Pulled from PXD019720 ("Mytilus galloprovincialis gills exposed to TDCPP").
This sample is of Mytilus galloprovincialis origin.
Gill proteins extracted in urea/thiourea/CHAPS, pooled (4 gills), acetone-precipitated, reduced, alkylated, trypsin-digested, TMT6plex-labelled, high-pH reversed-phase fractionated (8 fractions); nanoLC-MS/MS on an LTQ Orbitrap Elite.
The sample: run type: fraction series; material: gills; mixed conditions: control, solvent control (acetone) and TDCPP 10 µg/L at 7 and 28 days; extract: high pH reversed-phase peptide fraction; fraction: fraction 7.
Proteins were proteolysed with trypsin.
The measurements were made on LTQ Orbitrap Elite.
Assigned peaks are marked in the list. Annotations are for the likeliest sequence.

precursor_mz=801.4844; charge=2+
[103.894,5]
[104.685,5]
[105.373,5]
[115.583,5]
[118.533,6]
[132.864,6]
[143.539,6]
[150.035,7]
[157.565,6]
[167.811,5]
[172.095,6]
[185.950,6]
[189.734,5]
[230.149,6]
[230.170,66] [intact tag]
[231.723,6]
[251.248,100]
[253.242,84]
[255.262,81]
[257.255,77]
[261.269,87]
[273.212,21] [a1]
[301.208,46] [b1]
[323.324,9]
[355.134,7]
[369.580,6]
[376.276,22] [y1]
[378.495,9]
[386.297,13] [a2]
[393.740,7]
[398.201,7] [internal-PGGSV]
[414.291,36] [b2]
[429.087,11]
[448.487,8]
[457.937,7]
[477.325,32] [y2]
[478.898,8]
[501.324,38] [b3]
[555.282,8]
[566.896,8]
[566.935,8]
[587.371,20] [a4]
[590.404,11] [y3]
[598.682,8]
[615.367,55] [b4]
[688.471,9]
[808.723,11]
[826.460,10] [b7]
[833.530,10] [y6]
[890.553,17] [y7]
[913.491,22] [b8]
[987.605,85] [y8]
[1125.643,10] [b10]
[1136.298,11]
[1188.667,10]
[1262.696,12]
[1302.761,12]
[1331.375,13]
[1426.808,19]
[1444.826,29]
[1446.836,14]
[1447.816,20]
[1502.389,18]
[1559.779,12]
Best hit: (tmt)-AISNPGGSVITK(tmt) (confident)
PTMs: a TMT 6/10/11-plex tag on the N-terminus and a TMT 6/10/11-plex tag on K12
Formula: C65[13C]8H126N16[15N]2O21
Precursor error: -0.7 ppm
Explained intensity: 39%
Bond coverage: 11 of 11
Protein: Transglutaminase-like domain-containing protein (MGAL_10B060669, A0A8B6EUR9)
Organism: Mytilus galloprovincialis
Measured neutral mass: 1600.954 Da
Order taken from the database: none